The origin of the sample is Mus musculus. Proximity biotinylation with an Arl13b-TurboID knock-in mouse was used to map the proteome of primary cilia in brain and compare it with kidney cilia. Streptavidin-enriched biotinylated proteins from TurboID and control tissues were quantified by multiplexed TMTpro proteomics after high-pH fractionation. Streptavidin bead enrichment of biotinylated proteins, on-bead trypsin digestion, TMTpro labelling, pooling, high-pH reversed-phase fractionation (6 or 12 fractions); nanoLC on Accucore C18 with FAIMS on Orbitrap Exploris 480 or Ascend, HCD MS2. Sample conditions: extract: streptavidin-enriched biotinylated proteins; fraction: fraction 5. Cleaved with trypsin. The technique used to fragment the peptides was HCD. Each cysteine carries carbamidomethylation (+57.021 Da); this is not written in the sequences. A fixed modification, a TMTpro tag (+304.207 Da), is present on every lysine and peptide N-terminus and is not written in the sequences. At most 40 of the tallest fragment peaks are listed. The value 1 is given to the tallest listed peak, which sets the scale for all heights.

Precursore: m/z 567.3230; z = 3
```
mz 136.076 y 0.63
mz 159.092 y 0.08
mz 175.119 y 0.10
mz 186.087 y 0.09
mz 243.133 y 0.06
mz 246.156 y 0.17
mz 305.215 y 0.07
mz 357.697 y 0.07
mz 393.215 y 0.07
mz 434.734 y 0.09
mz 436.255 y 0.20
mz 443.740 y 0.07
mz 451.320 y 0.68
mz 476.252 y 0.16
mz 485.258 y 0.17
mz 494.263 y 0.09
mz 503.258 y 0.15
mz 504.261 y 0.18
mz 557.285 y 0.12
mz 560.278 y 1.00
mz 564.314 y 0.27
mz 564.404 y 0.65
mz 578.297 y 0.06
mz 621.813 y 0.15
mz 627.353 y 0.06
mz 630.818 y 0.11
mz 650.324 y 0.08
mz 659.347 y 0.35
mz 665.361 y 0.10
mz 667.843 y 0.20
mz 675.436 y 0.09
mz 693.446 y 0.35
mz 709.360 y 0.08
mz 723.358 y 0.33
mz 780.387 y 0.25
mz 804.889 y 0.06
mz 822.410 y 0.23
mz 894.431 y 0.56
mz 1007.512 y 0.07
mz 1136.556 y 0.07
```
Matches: {"MQTDNLELK": "99%"}
Mods: only the fixed ones
Molecular formula: C61[13C]14H128N14[15N]4O23S
Theoretical neutral mass: 1698.9472 Da
Matched intensity: 40%
Cleavages seen: 8 of 8
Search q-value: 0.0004
Cleavage: one end was not made by the enzyme
Assignments: 305.215 = whole tag, 436.255 = b1, 451.320 = y1, 564.314 = b2, 564.404 = y2, 665.361 = b3, 675.436 = y3-H2O, 693.446 = y3, 780.387 = b4, 894.431 = b5, 1007.512 = b6, 1136.556 = b7